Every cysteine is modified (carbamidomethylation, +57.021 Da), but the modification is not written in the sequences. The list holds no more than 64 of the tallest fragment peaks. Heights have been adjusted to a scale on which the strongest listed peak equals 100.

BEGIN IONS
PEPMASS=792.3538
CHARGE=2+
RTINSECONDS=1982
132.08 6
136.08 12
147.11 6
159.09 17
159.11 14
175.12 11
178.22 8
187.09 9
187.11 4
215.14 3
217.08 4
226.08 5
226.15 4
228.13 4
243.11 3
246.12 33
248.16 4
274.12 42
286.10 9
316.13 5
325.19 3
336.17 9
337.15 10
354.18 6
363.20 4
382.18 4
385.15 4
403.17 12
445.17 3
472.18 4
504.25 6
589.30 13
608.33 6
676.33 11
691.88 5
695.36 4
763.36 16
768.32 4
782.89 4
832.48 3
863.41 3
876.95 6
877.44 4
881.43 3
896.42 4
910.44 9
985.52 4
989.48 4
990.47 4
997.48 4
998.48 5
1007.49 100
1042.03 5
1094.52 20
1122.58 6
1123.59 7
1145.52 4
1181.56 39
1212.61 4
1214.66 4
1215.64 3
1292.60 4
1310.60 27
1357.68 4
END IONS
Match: SWESSPFSSPETSR (99%)
Molecular formula: C68H98N18O26; Error: +1.9 ppm; Bond coverage: 10 of 13; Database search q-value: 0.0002; Observed mass: 1582.693 Da; Residues whose order the peaks leave open: S1-W2, P10-E11, T12-S13
Interpreted peaks: {"1007.49": "y9", "274.12": "b2", "1181.56": "y11", "246.12": "a2", "1310.60": "y12", "1094.52": "y10", "159.09": "immonium W", "763.36": "y7", "589.30": "y5", "403.17": "b3", "175.12": "y1", "676.33": "y6", "910.44": "y8", "504.25": "y9++", "316.13": "internal-WE", "217.08": "internal-ES", "989.48": "y9-H2O", "363.20": "y3", "1292.60": "y12-H2O", "385.15": "b3-H2O", "990.47": "y9-NH3", "472.18": "b4-H2O"}

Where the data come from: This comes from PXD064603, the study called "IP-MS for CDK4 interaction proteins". The material is from Homo sapiens. The sample: strain: HEK-293T; material: cells; genotype: Flag-CDK4 overexpression; treatment: anti-Flag immunoprecipitation; time: 48 h after transfection; extract: Flag M2-agarose pull-down, SDS-PAGE. Digestion: trypsin. Precursors were fragmented using HCD; instrument: Orbitrap Fusion Lumos.